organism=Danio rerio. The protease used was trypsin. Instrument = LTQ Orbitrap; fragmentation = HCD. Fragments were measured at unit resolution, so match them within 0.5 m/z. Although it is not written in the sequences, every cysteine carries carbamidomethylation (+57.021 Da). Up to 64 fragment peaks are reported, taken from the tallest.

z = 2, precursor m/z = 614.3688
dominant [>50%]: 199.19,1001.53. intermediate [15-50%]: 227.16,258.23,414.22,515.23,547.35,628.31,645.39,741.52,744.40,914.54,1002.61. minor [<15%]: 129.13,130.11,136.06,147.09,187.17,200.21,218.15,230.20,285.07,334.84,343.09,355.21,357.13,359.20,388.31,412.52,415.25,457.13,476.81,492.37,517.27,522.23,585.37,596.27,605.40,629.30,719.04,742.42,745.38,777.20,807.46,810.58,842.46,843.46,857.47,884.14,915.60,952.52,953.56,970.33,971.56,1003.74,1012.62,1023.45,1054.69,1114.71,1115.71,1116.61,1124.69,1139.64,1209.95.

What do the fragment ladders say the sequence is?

The 2+ precursor at m/z 614.3688 corresponds to a neutral mass of 1226.723 Da.

y series (read from the C-terminus; start 19.018, water plus a proton):
y1 147.09: +128.07 = K/Q
y2 218.15: +71.06 = A
y4 388.31: +170.16 = a gap that could be A + V, or G + L/I
y5 517.27: +128.96 = E
y6 645.39: +128.12 = K/Q
y7 744.40: +99.01 = V
y8 857.47: +113.07 = L/I
y9 914.54: +57.07 = G
y10 1001.53: +86.99 = S
y11 1114.71: +113.18 = L/I
The last y ion falls 113.02 short of MH+, which corresponds to L/I

Result: LLSGLV(K/Q)E[gap 170.16]A(K/Q), incomplete where a mass is shown. Each L may be isoleucine.

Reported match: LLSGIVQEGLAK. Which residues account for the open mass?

The gap of 170.16 is GL, calculated 170.106.
The peptide's calculated mass is 1226.723 Da.

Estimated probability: 0.99
Ion assignments:
129.13 → y1-H2O
147.09 → y1
199.19 → a2
218.15 → y2
227.16 → b2
388.31 → y4
492.37 → y10-H2O 2+
517.27 → y5
605.40 → prec-H2O 2+
628.31 → y6-NH3
629.30 → y6-NH3 M+1
645.39 → y6
744.40 → y7
745.38 → y7 M+1
857.47 → y8
914.54 → y9
915.60 → y9 M+1
1001.53 → y10
1002.61 → y10 M+1
1114.71 → y11